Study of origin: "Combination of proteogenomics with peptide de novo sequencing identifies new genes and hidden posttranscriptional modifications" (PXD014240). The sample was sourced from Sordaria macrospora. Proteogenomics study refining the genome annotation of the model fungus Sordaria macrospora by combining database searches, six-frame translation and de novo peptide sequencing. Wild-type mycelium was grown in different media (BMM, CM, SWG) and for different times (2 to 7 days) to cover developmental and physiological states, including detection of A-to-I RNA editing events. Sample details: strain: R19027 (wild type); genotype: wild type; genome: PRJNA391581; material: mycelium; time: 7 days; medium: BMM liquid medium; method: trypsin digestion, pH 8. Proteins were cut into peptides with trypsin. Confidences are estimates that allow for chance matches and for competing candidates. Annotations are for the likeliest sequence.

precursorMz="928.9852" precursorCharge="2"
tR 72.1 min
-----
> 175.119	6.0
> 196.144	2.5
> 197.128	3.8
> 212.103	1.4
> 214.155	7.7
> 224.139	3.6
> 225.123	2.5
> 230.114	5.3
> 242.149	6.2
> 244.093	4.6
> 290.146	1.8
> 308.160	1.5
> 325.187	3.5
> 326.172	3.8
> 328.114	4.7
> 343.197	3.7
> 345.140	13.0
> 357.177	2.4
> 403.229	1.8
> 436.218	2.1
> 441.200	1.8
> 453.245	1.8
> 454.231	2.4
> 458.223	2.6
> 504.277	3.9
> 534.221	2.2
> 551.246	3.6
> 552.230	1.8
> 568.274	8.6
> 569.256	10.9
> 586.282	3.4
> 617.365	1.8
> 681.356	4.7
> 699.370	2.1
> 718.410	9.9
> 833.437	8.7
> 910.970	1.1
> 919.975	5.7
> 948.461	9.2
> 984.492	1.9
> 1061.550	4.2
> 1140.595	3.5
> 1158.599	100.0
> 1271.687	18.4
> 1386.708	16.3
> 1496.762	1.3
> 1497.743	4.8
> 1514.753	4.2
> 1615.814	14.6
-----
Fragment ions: 175.119 y1 +R, 290.146 y2 +D, 403.229 y3 +L, 504.277 y4 +T, 617.365 y5 +L, 718.410 y6 +T, 833.437 y7 +D, 948.461 y8 +D, 1061.550 y9 +I, 1158.599 y10 +P, 1271.687 y11 +L, 1386.708 y12 +D, 1615.814 y14 +TQ, 242.149 b2 +QL, 343.197 b3 +T, 586.282 b5 +QD, 699.370 b6 +L, 1140.595 y10-H2O, 1496.762 y13-H2O, 1497.743 y13-NH3, 224.139 b2-H2O, 225.123 b2-NH3, 325.187 b3-H2O, 326.172 b3-NH3, 453.245 b4-H2O, 454.231 b4-NH3, 568.274 b5-H2O, 569.256 b5-NH3, 681.356 b6-H2O, 214.155 a2, 919.975 precursor-H2O^2, 212.103 internal TQ-H2O, 230.114 internal TQ, 244.093 internal QD, 345.140 internal TQD, 357.177 internal QDL, 441.200 internal PIDD, 458.223 internal LTQD
Putative peptide: QLTQDLPIDDTLTLDR
Estimated probability: 99%
Modifications: none; Chemical formula: C79H133N21O30; Mass error: +1.7 ppm; Residues the ladder does not order: Q1-L2